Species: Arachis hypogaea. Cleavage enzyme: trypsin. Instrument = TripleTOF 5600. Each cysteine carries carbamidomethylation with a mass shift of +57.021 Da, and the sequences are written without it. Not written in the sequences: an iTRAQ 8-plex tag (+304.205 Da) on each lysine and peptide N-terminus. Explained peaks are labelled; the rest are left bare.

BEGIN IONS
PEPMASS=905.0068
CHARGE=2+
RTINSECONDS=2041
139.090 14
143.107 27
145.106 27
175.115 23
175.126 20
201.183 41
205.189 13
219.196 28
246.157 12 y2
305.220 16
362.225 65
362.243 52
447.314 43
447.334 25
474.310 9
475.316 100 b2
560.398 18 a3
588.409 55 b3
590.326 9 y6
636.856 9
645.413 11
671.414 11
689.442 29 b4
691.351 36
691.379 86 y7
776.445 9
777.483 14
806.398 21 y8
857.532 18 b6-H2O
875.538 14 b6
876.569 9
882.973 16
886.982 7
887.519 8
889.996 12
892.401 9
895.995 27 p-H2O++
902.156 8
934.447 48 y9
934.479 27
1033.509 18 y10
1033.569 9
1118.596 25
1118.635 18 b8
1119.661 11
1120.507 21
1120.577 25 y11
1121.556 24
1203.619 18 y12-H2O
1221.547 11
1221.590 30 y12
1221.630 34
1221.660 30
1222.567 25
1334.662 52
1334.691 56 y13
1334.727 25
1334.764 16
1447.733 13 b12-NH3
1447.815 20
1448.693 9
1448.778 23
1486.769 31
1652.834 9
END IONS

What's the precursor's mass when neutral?
The value is 1807.999 Da, the product of (m/z − 1.00728) and 2.

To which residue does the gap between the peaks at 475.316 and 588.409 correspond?
The difference is 113.093, which corresponds to leucine or isoleucine (L/I), residue mass 113.084.

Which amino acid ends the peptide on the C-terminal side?
R, that is, arginine.

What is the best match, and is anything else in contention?
GILTSVQDTASSVAR, probability 0.99

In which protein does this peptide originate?
Plastid lipid-associated protein/fibrillin conserved domain-containing protein (Ahy_A04g021162, A0A445DJV5), residues 244 to 258.

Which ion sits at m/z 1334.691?
The ion y13 accounts for m/z 1334.691: the last 13 residues (LTSVQDTASSVAR), charge 1+.

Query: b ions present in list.
b2, b3, b4, b6 and b8.

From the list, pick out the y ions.
y2, y6, y7, y8, y9, y10, y11, y12 and y13.